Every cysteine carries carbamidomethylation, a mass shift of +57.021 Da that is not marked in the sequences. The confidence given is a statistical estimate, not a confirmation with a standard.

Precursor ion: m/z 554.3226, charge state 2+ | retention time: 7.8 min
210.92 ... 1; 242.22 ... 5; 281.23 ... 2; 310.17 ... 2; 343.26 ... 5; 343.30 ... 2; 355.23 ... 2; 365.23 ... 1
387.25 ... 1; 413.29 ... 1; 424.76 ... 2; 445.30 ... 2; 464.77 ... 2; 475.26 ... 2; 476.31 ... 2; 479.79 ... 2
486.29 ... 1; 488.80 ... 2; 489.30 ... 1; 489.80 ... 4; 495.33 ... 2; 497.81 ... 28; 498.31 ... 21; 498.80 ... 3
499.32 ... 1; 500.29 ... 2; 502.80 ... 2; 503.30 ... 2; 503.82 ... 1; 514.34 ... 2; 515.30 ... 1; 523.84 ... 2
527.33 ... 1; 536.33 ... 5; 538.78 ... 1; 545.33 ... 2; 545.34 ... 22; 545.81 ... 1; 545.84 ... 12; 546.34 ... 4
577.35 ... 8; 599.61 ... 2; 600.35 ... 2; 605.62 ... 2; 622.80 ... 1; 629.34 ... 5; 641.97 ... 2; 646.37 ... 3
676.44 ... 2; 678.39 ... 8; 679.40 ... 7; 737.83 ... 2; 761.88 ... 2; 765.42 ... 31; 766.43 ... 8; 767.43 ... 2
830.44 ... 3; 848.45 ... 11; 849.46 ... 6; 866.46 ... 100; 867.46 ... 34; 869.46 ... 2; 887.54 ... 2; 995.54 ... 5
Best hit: IKTSTTVRTT
Conf.: secure
PTMs: none
Share of listed intensity explained: 65%
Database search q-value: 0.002
Precursor neutral mass: 1106.631 Da
Peaks accounted for:
210.92 ... 1 = ?; 242.22 ... 5 = b2; 281.23 ... 2 = ?; 310.17 ... 2 = ?; 343.26 ... 5 = b3; 343.30 ... 2 = ?; 355.23 ... 2 = ?; 365.23 ... 1 = ?
387.25 ... 1 = ?; 413.29 ... 1 = ?; 424.76 ... 2 = y8-H2O²⁺; 445.30 ... 2 = ?; 464.77 ... 2 = ?; 475.26 ... 2 = ?; 476.31 ... 2 = ?; 479.79 ... 2 = ?
486.29 ... 1 = ?; 488.80 ... 2 = ?; 489.30 ... 1 = ?; 489.80 ... 4 = ?; 495.33 ... 2 = ?; 497.81 ... 28 = y9²⁺; 498.31 ... 21 = ?; 498.80 ... 3 = ?
499.32 ... 1 = ?; 500.29 ... 2 = ?; 502.80 ... 2 = ?; 503.30 ... 2 = ?; 503.82 ... 1 = ?; 514.34 ... 2 = ?; 515.30 ... 1 = ?; 523.84 ... 2 = ?
527.33 ... 1 = ?; 536.33 ... 5 = ?; 538.78 ... 1 = ?; 545.33 ... 2 = ?; 545.34 ... 22 = precursor-H2O²⁺; 545.81 ... 1 = ?; 545.84 ... 12 = ?; 546.34 ... 4 = ?
577.35 ... 8 = y5; 599.61 ... 2 = ?; 600.35 ... 2 = ?; 605.62 ... 2 = ?; 622.80 ... 1 = ?; 629.34 ... 5 = ?; 641.97 ... 2 = ?; 646.37 ... 3 = ?
676.44 ... 2 = ?; 678.39 ... 8 = y6; 679.40 ... 7 = ?; 737.83 ... 2 = ?; 761.88 ... 2 = ?; 765.42 ... 31 = y7; 766.43 ... 8 = y7 isotope; 767.43 ... 2 = ?
830.44 ... 3 = ?; 848.45 ... 11 = y8-H2O; 849.46 ... 6 = ?; 866.46 ... 100 = y8; 867.46 ... 34 = y8 isotope; 869.46 ... 2 = ?; 887.54 ... 2 = b8; 995.54 ... 5 = ?

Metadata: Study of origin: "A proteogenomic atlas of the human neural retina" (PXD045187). Sample organism: Homo sapiens. Proteogenomic atlas of the healthy human neural retina, combining long-read RNA sequencing, whole-genome sequencing and shotgun proteomics to find novel transcript and protein isoforms. Neural retina from three donors without visual impairment was digested with several proteases to maximise coverage and searched against a custom database of predicted novel open reading frames. Sample conditions: material: neural retina; clinical group: healthy (no visual impairment). Digestion was done with chymotrypsin. Instrument used: timsTOF Pro 2. Fragments were measured at unit resolution, so match them within 0.5 m/z.